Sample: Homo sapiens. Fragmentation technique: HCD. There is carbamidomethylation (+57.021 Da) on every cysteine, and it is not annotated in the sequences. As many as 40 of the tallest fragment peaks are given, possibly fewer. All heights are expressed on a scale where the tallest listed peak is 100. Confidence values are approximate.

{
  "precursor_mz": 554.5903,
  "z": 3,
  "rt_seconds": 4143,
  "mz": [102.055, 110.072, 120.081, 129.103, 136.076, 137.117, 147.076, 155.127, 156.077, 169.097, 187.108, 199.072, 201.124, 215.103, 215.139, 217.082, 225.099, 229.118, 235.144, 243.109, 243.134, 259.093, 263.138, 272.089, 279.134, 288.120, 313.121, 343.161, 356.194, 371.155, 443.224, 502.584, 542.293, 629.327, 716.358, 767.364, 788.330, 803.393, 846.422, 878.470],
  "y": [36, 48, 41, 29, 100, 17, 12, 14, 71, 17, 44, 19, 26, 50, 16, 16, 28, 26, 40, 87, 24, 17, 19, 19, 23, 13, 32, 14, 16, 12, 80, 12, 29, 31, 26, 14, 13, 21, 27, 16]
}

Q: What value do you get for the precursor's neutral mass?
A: First m/z − 1.00728, then × 3: 1660.749 Da.

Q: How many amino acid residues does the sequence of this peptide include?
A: 16 residues.

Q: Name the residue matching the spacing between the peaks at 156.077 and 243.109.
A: Taking the difference yields 87.032, in agreement with serine (S), residue mass 87.032.

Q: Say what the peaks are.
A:
* 156.077 = y1 +H
* 243.109 = y2 +S
* 356.194 = y3 +I
* 443.224 = y4 +S
* 542.293 = y5 +V
* 629.327 = y6 +S
* 716.358 = y7 +S
* 803.393 = y8 +S
* 215.103 = b2 +VD
* 788.330 = b7
* 225.099 = y2-H2O
* 187.108 = a2
* 199.072 = int. ES-H2O
* 201.124 = int. SI
* 217.082 = int. ES
* 229.118 = int. VE
* 259.093 = int. EE
* 288.120 = int. SEA
* 102.055 = imm. E
* 110.072 = imm. H

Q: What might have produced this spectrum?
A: VDVEESEASSSVSISH
Chance of being right: 99%
Competing matches: none close

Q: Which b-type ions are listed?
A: b2 and b7.

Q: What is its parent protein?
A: Lamin-B1 (LMNB1, P20700), residues 419 to 434.

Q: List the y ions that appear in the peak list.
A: y1, y2, y3, y4, y5, y6, y7 and y8.